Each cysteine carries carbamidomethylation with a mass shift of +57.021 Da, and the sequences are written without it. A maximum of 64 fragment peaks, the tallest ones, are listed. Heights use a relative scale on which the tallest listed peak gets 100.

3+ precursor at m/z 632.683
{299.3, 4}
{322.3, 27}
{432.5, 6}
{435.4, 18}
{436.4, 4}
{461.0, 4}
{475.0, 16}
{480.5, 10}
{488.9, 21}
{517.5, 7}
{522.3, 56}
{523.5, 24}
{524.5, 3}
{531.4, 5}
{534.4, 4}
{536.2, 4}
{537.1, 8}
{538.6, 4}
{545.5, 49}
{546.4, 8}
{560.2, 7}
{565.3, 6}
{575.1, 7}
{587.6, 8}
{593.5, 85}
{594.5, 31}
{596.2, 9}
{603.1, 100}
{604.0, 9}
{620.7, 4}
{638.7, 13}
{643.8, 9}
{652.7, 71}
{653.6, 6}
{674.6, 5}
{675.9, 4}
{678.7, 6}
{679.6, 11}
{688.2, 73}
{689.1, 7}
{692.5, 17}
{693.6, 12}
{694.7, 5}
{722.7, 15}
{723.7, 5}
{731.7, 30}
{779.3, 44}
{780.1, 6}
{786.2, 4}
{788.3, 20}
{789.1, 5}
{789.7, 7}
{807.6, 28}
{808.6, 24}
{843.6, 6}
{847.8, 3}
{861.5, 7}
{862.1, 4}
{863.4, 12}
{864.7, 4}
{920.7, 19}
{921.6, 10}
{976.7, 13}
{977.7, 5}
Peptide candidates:
1. LGQHIENALLDVASLFR	very strong
Modifications: none | Elemental formula: C85H138N24O25 | Explained intensity: 73% | Species: Mus musculus | Measured neutral mass: 1895.027 Da
Annotation: b_11²⁺ 603.1, y_5 593.5, b_13²⁺ 688.2, b_12²⁺ 652.7, y_4 522.3, b_10²⁺ 545.5, b_15-H2O²⁺ 779.3, y_5 isotope 594.5, b_14²⁺ 731.7, y_7 807.6, y_2 322.3, y_4 isotope 523.5, b_9²⁺ 488.9, b_15²⁺ 788.3, y_8 920.7, y_3 435.4, y_6 692.5, b_9 976.7, b_8 or y_15²⁺ 863.4, y_8 isotope 921.6, y_9²⁺ 517.5, b_8²⁺ 432.5, b_5-H2O 531.4, b_9 isotope 977.7, b_3 299.3, y_8²⁺ 461.0

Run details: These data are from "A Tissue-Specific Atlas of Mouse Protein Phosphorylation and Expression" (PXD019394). The biological source of the sample is Mus musculus. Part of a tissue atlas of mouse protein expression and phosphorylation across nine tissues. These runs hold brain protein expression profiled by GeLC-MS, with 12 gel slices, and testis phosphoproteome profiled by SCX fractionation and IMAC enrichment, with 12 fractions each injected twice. Experimental condition: run type: fraction series; material: brain; extract: whole proteome, in-gel tryptic digest; fraction: 6. Digestion enzyme: trypsin. For these measurements the instrument was LTQ Orbitrap and fragmentation was done by CID. Expect fragment mass errors of up to 0.5 m/z.